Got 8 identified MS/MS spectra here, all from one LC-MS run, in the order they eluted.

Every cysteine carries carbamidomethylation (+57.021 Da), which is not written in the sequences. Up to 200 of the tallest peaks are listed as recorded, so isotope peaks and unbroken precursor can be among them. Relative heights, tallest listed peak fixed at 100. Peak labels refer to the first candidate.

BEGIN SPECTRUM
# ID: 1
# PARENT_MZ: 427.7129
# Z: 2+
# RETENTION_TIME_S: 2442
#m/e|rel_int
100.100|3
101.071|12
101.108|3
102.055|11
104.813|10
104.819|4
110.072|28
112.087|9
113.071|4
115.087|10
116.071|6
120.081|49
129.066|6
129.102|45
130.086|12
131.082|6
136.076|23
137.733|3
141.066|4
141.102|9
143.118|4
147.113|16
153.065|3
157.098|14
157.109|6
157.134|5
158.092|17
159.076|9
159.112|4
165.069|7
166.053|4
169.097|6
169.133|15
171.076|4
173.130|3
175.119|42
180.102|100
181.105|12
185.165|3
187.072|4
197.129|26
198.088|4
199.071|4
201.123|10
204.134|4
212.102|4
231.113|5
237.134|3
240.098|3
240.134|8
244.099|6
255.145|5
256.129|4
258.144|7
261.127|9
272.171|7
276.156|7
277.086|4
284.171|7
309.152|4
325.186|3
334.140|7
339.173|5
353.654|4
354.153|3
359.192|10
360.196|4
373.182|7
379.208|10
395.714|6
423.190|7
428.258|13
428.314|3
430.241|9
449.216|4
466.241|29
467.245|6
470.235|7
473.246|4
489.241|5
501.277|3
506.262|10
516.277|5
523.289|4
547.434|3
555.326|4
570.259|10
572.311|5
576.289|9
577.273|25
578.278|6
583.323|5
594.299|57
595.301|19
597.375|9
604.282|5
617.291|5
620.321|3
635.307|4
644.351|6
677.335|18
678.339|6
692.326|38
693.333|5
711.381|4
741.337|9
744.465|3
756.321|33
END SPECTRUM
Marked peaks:
  175.12 y1 +R
  379.21 y3 +GF
  466.24 y4 +S
  594.30 y5 +Q
  741.34 y6 +M[+15.9949]
  261.13 b2 +LM[+15.9949]
  157.11 y1-H2O
  158.09 y1-NH3
  449.22 y4-NH3
  576.29 y5-H2O
  577.27 y5-NH3
  677.34 y6-CH4SO
  197.13 b2-CH4SO
  325.19 b3-CH4SO
  395.71 precursor-CH4SO²⁺
  101.07 immonium Q
  112.09 immonium R-NH3
  120.08 immonium F
  467.25 y4 M+1
  578.28 y5-NH3 M+1
  595.30 y5 M+1
  678.34 y6-CH4SO M+1
Interpretation: LM[+15.9949]QSGFR
Reliability: 99%
From protein: DNA-directed RNA polymerase subunit beta' (rpoC, Q7WRD8)
Order not shown by the fragments: G5-F6

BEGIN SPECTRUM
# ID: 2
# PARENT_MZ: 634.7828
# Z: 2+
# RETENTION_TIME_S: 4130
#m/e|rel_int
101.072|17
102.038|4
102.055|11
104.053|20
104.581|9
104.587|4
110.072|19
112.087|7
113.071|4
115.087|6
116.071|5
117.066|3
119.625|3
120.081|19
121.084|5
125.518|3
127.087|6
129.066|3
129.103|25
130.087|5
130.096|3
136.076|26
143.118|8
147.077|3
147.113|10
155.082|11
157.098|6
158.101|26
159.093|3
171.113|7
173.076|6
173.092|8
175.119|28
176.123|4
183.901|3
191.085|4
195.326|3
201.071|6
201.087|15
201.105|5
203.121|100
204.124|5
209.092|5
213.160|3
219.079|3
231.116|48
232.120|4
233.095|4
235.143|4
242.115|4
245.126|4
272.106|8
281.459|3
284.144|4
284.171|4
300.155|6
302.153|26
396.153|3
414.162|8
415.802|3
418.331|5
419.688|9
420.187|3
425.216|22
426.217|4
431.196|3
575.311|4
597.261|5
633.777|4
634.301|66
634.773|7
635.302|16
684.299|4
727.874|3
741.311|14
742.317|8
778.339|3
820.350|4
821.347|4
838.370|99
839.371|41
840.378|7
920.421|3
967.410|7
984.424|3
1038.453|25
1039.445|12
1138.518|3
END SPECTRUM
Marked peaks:
  175.12 y1 +R
  425.22 y3 +YS
  597.26 y5 +GD
  684.30 y6 +S
  741.31 y7 +G
  838.37 y8 +P
  419.69 y8²⁺
  967.41 y9 +E
  1038.45 y10 +A
  231.12 b2 +MV
  302.15 b3 +A
  431.20 b4 +E
  245.13 y2-NH3
  821.35 y8-NH3
  284.14 b3-H2O
  203.12 a2
  127.09 internal PG-CO
  143.12 internal VA-CO
  155.08 internal PG
  171.11 internal VA
  173.09 internal AE-CO
  201.09 internal AE
  242.12 internal PGS
  300.16 internal VAE
  414.16 internal PGSGD
  102.06 immonium E
  104.05 immonium M
  112.09 immonium R-NH3
  136.08 immonium Y
  176.12 y1 M+1
  204.12 a2 M+1
  232.12 b2 M+1
  420.19 y8²⁺ M+1
  426.22 y3 M+1
  742.32 y7 M+1
  839.37 y8 M+1
  840.38 y8 M+2
Interpretation: MVAEPGSGDYSR
Reliability: 99%
From protein: Ribosomal RNA small subunit methyltransferase A (rsmA, Q7WG20)
Order not shown by the fragments: M1-V2, G8-D9, Y10-S11

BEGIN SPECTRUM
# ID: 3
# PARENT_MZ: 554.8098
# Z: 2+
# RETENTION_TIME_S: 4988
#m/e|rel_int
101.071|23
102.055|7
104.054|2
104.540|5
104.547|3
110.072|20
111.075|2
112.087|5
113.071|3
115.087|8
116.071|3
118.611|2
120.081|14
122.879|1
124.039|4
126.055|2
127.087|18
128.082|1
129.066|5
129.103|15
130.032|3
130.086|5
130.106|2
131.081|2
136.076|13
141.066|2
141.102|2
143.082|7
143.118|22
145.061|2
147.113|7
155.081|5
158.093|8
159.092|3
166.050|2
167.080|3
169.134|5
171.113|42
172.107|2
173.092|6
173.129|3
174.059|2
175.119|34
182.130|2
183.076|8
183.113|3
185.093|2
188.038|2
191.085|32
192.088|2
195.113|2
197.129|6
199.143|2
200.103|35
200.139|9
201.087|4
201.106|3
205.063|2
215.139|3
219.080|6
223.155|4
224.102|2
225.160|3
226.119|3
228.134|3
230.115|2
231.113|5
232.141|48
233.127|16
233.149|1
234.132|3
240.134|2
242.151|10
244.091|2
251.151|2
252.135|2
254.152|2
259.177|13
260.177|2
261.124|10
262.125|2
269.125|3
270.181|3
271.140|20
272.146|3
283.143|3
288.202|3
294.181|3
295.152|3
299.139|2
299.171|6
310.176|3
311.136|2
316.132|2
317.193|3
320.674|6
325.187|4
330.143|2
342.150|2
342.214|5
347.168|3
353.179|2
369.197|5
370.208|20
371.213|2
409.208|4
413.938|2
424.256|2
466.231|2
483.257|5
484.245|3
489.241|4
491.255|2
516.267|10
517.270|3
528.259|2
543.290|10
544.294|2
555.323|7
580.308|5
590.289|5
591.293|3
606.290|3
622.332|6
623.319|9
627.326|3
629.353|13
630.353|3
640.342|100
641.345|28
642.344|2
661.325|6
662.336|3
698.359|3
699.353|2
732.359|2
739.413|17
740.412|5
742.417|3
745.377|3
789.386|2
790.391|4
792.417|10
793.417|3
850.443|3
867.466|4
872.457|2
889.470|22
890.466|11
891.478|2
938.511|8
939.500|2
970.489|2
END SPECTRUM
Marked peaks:
  175.12 y1 +R
  232.14 y2 +G
  347.17 y3 +D
  543.29 y5 +PV
  640.34 y6 +P
  320.67 y6²⁺
  739.41 y7 +V
  867.47 y8 +Q
  938.51 y9 +A
  171.11 b2 +VA
  242.15 b3 +A
  370.21 b4 +Q
  158.09 y1-NH3
  330.14 y3-NH3
  622.33 y6-H2O
  623.32 y6-NH3
  850.44 y8-NH3
  353.18 b4-NH3
  143.12 a2
  342.21 a4
  271.14 internal AAQ
  294.18 internal VPP
  299.17 internal AQV
  325.19 internal QVP
  409.21 internal PPVD
  466.23 internal PPVDG
  101.07 immonium Q
  112.09 immonium R-NH3
  272.15 internal AAQ M+1
  371.21 b4 M+1
  544.29 y5 M+1
  641.35 y6 M+1
  642.34 y6 M+2
  740.41 y7 M+1
Interpretation: VAAQVPPVDGR
Reliability: 99%
From protein: TldD/PmbA family protein (L490_1726, A0ABR4REA1)
Order not shown by the fragments: V1-A2, P7-V8
Likely interfering peptide: LGSAAQAEAAGAATAQDR, 3+, precursor 553.61. Ions: y4 489.24, y5 590.29, y6 661.33, y8 789.39

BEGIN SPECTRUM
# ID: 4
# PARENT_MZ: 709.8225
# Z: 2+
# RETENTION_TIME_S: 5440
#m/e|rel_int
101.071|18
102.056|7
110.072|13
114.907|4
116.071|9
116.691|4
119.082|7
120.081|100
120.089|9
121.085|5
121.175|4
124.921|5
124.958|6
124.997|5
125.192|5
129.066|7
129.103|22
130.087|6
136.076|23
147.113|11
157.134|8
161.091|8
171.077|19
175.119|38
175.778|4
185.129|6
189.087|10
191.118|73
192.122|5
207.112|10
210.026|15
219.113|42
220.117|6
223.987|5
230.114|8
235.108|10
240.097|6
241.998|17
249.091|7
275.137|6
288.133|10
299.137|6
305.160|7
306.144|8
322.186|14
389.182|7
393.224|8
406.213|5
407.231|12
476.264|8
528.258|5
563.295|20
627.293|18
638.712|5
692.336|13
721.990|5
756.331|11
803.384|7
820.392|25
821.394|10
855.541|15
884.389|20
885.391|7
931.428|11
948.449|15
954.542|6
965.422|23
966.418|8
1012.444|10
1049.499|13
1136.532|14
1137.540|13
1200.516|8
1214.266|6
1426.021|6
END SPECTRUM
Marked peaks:
  175.12 y1 +R
  322.19 y2 +F
  393.22 y3 +A
  627.29 y5 +SM[+15.9949]
  756.33 y6 +E
  884.39 y7 +Q
  1012.44 y8 +Q
  1200.52 y10 +ST
  219.11 b2 +AF
  306.14 b3 +S
  305.16 y2-NH3
  476.26 y4-CH4SO
  563.30 y5-CH4SO
  692.34 y6-CH4SO
  820.39 y7-CH4SO
  948.45 y8-CH4SO
  1049.50 y9-CH4SO
  1136.53 y10-CH4SO
  288.13 b3-H2O
  389.18 b4-H2O
  191.12 a2
  161.09 internal ST-CO
  171.08 internal ST-H2O
  189.09 internal ST
  207.11 internal FS-CO
  230.11 internal TQ
  235.11 internal FS
  101.07 immonium Q
  102.06 immonium E
  120.08 immonium F
  121.09 immonium F M+1
  192.12 a2 M+1
  220.12 b2 M+1
  821.39 y7-CH4SO M+1
  885.39 y7 M+1
  1137.54 y10-CH4SO M+1
Interpretation: AFSTQQESM[+15.9949]AFR
Reliability: 99%
From protein: Tryptophan--tRNA ligase (trpS, Q7WGI7)
Order not shown by the fragments: A1-F2, S8-M9

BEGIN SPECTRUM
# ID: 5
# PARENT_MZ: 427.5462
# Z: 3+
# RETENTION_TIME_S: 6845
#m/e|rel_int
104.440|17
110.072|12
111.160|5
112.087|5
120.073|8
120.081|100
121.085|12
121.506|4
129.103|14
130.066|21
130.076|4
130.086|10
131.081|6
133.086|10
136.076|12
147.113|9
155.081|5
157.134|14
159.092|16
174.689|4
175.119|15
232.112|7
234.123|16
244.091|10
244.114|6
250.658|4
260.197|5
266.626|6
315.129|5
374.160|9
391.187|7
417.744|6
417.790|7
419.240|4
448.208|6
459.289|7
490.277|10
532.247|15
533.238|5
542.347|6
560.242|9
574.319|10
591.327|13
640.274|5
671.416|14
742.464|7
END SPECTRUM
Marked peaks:
  147.11 y1 +K
  260.20 y2 +L
  459.29 y5 +GAA
  574.32 y6 +D
  374.16 b3 +RCG
  560.24 b4 +W
  129.10 y1-H2O
  130.09 y1-NH3
  532.25 a4
  244.09 internal DGA
  315.13 internal DGAA
  112.09 immonium R-NH3
  120.08 immonium F
  159.09 immonium W
  121.09 immonium F M+1
Interpretation: RCGWFDGAALK
Reliability: 99%
From protein: Adenylosuccinate synthetase (purA, Q7WHP1)
Order not shown by the fragments: R1-G3, G7-A9

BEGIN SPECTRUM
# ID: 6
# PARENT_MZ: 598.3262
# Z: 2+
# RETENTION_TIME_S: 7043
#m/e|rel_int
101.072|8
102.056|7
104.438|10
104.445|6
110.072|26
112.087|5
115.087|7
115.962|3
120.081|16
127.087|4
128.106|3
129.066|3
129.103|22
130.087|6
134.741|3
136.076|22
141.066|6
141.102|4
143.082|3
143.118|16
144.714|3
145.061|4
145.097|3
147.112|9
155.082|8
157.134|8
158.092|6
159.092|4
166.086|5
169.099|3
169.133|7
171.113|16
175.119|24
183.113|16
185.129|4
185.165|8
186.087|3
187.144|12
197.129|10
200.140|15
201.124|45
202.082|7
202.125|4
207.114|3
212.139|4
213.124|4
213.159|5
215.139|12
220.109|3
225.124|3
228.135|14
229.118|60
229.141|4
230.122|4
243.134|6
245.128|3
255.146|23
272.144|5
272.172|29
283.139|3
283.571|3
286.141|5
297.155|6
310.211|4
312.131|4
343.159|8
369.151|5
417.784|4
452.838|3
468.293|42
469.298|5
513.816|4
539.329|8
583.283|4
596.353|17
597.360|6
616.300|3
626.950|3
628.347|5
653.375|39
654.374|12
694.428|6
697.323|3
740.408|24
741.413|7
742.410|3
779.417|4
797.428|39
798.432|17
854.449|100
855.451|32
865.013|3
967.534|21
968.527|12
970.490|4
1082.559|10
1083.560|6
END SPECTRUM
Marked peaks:
  175.12 y1 +R
  272.17 y2 +P
  468.29 y4 +PV
  539.33 y5 +A
  596.35 y6 +G
  653.38 y7 +G
  740.41 y8 +S
  797.43 y9 +G
  854.45 y10 +G
  967.53 y11 +L
  1082.56 y12 +D
  229.12 b2 +LD
  158.09 y1-NH3
  255.15 y2-NH3
  779.42 y9-H2O
  201.12 a2
  101.07 internal GA-CO
  129.07 internal GA
  141.10 internal AP-CO
  143.12 internal LG-CO
  145.06 internal GS
  169.10 internal AP
  169.13 internal PV-CO
  171.11 internal LG
  186.09 internal GGA
  197.13 internal PV
  202.08 internal GGS
  228.14 internal LGG
  283.14 internal GGAP
  286.14 internal DLG
  343.16 internal DLGG
  112.09 immonium R-NH3
  202.13 a2 M+1
  229.14 internal LGG M+1
  230.12 b2 M+1
  469.30 y4 M+1
  597.36 y6 M+1
  654.37 y7 M+1
  741.41 y8 M+1
  742.41 y8 M+2
  798.43 y9 M+1
  855.45 y10 M+1
  1083.56 y12 M+1
Interpretation: LDLGGSGGAPVPR
Reliability: 99%
From protein: PF04402 family protein (L490_4037, A0ABR4RIP7)
Order not shown by the fragments: P10-V11

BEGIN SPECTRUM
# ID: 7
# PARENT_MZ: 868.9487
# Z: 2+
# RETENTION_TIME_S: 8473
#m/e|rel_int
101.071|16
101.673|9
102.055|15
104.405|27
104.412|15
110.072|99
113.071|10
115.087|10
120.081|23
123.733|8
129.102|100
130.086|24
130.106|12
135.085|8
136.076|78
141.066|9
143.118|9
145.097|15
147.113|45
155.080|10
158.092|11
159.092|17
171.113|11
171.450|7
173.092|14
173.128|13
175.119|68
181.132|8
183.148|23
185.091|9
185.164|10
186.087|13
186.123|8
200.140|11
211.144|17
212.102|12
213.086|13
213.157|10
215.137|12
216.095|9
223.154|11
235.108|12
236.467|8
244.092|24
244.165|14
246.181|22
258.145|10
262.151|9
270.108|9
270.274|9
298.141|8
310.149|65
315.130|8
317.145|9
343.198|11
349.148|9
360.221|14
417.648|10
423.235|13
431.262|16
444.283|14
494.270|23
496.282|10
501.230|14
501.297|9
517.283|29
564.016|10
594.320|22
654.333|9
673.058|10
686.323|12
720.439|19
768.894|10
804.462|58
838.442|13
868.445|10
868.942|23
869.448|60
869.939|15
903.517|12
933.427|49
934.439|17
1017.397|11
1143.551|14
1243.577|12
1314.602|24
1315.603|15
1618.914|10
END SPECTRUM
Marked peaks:
  147.11 y1 +K
  246.18 y2 +V
  360.22 y3 +N
  431.26 y4 +A
  594.32 y5 +Y
  804.46 y7 +PI
  903.52 y8 +V
  200.14 b2 +KA
  501.23 b5 +GED
  933.43 b9
  1143.55 b11 +PI
  129.10 y1-H2O
  130.09 y1-NH3
  343.20 y3-NH3
  868.94 precursor²⁺
  349.15 internal YAN
  102.06 immonium E
  120.08 immonium F
  136.08 immonium Y
  130.11 y1-H2O M+1
  934.44 b9 M+1
Interpretation: KAGEDFEGVPIYANVK
Reliability: 99%
From protein: Succinate--CoA ligase [ADP-forming] subunit alpha (sucD, A0ABR4RC28)
Order not shown by the fragments: K1-A2, G3-D5, F6-G8, P10-I11

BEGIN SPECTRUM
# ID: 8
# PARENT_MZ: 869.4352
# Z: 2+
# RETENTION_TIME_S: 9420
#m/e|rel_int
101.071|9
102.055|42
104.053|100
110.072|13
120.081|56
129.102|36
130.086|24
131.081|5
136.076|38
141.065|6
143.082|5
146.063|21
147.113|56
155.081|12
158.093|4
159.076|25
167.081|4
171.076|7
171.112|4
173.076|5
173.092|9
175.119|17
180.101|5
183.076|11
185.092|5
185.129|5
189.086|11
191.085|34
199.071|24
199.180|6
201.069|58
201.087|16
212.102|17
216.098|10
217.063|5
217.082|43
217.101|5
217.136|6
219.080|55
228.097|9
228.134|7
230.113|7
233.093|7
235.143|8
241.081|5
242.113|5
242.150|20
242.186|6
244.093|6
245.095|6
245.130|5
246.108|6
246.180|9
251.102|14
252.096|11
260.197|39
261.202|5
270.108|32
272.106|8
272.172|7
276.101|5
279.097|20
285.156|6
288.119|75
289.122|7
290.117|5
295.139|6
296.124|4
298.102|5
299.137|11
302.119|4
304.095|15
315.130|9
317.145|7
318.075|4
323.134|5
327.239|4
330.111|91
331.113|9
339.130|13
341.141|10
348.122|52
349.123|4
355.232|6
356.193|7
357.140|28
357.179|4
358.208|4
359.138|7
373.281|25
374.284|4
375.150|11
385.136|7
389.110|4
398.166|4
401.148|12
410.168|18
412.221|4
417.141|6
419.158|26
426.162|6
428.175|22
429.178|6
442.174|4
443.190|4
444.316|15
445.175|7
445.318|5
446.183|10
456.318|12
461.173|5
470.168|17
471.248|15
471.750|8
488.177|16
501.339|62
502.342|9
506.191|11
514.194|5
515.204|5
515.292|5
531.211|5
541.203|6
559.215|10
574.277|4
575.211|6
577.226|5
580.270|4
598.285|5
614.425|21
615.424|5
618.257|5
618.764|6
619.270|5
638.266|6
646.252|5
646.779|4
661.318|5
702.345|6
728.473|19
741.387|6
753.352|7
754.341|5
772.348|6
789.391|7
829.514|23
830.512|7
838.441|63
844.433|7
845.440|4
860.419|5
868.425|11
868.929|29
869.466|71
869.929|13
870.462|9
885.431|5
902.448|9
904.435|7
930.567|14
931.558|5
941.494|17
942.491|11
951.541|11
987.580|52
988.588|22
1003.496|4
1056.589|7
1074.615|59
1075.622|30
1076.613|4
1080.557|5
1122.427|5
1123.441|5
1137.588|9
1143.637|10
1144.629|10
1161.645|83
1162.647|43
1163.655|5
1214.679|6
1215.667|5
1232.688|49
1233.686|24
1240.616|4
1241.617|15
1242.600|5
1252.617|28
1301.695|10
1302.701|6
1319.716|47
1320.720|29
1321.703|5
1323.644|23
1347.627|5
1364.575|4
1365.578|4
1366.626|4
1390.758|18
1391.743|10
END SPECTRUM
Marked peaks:
  147.11 y1 +K
  260.20 y2 +L
  373.28 y3 +L
  444.32 y4 +A
  501.34 y5 +G
  614.43 y6 +L
  829.51 y8 +TN
  930.57 y9 +T
  987.58 y10 +G
  1074.62 y11 +S
  1161.65 y12 +S
  1232.69 y13 +A
  1319.72 y14 +S
  1390.76 y15 +A
  219.08 b2 +MS
  348.12 b3 +E
  419.16 b4 +A
  506.19 b5 +S
  577.23 b6 +A
  129.10 y1-H2O
  130.09 y1-NH3
  242.19 y2-H2O
  1143.64 y12-H2O
  1214.68 y13-H2O
  1215.67 y13-NH3
  1301.70 y14-H2O
  201.07 b2-H2O
  330.11 b3-H2O
  401.15 b4-H2O
  488.18 b5-H2O
  559.22 b6-H2O
  646.25 b7-H2O
  191.09 a2
  131.08 internal AS-CO
  141.07 internal AS-H2O
  159.08 internal AS
  171.11 internal LG
  173.09 internal EA-CO
  183.08 internal EA-H2O
  185.13 internal AL
  189.09 internal SE-CO
  199.07 internal SE-H2O
  201.09 internal EA
  212.10 internal ASA-H2O
  216.10 internal TN
  217.08 internal SE
  228.10 internal SAS-H2O
  228.13 internal NL
  230.11 internal ASA
  242.15 internal LGA
  246.11 internal SAS
  270.11 internal SEA-H2O
  285.16 internal NLG
  288.12 internal SEA
  299.14 internal TTN-H2O
  317.15 internal TTN
  355.23 internal LGAL
  356.19 internal NLGA
  375.15 internal SEAS
  102.06 immonium E
  104.05 immonium M
  261.20 y2 M+1
  289.12 internal SEA M+1
  331.11 b3-H2O M+1
  349.12 b3 M+1
  374.28 y3 M+1
  445.32 y4 M+1
  502.34 y5 M+1
  615.42 y6 M+1
  830.51 y8 M+1
  988.59 y10 M+1
  1075.62 y11 M+1
  1162.65 y12 M+1
  1163.66 y12 M+2
  1233.69 y13 M+1
  1302.70 y14-H2O M+1
  1320.72 y14 M+1
Interpretation: MSEASASSGTTNLGALLK
Reliability: 99%
From protein: 30S ribosomal protein S1 (rpsA, A0ABR4RBB5)
Order not shown by the fragments: M1-S2, T11-N12

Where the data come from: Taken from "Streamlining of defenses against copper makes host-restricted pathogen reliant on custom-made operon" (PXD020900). Species of origin: Bordetella bronchiseptica. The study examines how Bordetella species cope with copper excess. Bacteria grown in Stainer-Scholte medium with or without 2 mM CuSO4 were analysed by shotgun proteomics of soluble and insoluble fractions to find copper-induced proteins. Sample details: material: cells; medium: Stainer-Scholte medium. Cleavage enzyme: trypsin. Measurements were performed with Q Exactive as the instrument.